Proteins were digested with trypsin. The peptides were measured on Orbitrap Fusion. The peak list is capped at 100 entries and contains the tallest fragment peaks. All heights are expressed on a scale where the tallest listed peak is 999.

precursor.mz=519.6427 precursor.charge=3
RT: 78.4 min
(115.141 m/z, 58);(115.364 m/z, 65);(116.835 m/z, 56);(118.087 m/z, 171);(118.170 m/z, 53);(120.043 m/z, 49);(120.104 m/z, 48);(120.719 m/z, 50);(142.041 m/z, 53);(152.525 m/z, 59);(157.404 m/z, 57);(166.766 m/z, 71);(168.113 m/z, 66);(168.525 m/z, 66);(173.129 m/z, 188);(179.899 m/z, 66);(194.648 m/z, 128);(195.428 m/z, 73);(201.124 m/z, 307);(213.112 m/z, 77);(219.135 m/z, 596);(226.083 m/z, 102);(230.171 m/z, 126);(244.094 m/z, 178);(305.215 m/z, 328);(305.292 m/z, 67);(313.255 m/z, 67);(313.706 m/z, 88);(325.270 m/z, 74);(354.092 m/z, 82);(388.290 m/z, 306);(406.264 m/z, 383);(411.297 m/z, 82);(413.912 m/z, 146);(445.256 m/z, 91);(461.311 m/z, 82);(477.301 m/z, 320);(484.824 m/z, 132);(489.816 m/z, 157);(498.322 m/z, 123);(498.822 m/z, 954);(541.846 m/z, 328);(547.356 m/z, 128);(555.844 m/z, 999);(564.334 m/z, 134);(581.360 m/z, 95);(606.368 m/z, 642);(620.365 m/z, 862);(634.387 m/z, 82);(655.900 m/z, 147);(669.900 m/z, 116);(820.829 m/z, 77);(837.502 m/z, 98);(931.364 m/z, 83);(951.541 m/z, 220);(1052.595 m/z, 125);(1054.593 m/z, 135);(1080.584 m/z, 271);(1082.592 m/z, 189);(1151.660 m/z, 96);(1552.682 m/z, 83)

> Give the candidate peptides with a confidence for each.
(+304.21)-TASK(+304.21)NEVTV
Certainty: 0.99

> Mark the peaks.
- 118.09: y1 +V
- 219.14: y2 +T
- 1151.66: y8
- 406.26: b1 +(+304.21)-T
- 477.30: b2 +A
- 564.33: b3 +S
- 498.82: b4²⁺ +K(+304.21)
- 555.84: b5²⁺ +N
- 620.37: b6²⁺ +E
- 669.90: b7²⁺ +V
- 201.12: y2-H2O
- 489.82: b4-H2O²⁺
- 226.08: int NE-H2O
- 244.09: int NE
- 547.36: int K(+304.21)N
- 634.39: int SK(+304.21)N
- 305.22: tag ion

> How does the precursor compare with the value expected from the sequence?
The computed m/z is 519.6428; the error is therefore -0.3 ppm.

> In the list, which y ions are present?
y1, y2 and y8.

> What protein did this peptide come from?
Protein shisa-7 (Shisa7, Q8C3Q5), residues 550 to 558.